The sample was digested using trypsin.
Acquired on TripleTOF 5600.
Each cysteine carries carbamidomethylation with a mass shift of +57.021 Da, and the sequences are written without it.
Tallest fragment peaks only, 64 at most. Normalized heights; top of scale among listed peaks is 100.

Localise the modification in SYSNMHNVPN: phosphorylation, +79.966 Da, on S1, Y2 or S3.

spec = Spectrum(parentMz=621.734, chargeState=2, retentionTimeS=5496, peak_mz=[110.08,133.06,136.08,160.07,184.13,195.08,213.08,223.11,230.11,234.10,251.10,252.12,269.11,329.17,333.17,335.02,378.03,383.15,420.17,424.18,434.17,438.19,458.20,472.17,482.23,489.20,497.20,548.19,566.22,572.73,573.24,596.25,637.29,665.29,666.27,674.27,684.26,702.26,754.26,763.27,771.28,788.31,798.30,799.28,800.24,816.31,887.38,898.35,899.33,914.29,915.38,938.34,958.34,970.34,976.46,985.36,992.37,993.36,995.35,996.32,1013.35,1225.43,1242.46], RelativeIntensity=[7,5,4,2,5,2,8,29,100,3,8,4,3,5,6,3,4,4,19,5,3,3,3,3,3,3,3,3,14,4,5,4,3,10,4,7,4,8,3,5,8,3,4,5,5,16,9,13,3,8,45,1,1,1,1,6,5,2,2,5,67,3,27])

The site is S3, that is, SYS(ph)NMHNVPN. Placement on S3 fits b2 at 251.10 and y8 at 992.37; placement on Y2 does not. A modification at S3 accounts for b2 at 251.10 and y8 at 992.37, whereas one at S1 does not.

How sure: 0.98
Marked peaks:
133.06,y1
213.08,y2-NH3
223.11,a2
230.11,y2
251.10,b2
434.17,b4-H3PO4
458.20,b8-H3PO4^2+
572.73,precursor-H3PO4^2+
702.26,b6-H3PO4
800.24,b6
816.31,b7-H3PO4
914.29,b7
915.38,b8-H3PO4
985.36,a8
992.37,y8
995.35,b8-H2O
996.32,b8-NH3
1013.35,b8
1242.46,precursor